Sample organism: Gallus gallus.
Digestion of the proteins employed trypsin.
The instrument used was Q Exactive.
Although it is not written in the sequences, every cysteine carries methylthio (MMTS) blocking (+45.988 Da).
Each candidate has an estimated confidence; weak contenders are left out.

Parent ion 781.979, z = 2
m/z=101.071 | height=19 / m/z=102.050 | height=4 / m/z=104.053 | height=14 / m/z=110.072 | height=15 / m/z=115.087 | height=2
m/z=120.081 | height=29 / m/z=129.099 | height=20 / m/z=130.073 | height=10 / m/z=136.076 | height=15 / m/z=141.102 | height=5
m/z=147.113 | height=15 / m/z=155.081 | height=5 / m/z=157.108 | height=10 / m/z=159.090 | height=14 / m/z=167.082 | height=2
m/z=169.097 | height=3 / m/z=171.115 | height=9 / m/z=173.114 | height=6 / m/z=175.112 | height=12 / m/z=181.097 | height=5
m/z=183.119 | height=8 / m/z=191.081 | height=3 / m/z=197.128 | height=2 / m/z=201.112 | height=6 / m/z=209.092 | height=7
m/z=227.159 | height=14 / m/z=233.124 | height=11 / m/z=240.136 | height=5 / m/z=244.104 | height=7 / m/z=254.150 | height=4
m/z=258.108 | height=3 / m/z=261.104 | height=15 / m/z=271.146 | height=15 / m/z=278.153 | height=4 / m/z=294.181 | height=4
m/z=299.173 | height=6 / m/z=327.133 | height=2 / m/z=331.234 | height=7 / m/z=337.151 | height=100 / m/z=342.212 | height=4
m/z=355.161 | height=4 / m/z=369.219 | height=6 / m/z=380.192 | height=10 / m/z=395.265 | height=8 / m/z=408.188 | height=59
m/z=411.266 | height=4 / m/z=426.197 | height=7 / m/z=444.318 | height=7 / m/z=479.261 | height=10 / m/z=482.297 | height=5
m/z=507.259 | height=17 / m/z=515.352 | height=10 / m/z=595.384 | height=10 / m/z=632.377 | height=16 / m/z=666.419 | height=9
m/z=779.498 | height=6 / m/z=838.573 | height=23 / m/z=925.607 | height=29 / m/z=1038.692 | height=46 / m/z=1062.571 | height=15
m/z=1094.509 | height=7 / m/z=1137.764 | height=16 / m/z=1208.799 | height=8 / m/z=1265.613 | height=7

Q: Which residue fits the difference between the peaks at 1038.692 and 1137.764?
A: A residue mass of 99.068, that of valine (V), matches the observed gap of 99.072.

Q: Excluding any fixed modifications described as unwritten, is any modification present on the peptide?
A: The answer is no.

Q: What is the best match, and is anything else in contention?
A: EPQAVLSPLIAIALK (99%)

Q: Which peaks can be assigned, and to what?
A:
- 147.113: y1
- 331.234: y3
- 444.318: y4
- 515.352: y5
- 838.573: y8
- 925.607: y9
- 1038.692: y10
- 1137.764: y11
- 1208.799: y12
- 355.161: b3
- 426.197: b4
- 209.092: b2-H2O
- 337.151: b3-H2O
- 408.188: b4-H2O
- 507.259: b5-H2O
- 299.173: internal QAV
- 395.265: internal PLIA
- 101.071: imm. Q

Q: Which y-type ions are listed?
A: y1, y3, y4, y5, y8, y9, y10, y11 and y12.

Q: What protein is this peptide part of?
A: Phosphoglucomutase 5 (PGM5, A0A8V0YJR4), residues 522 to 536.

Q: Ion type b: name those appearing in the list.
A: b3 and b4.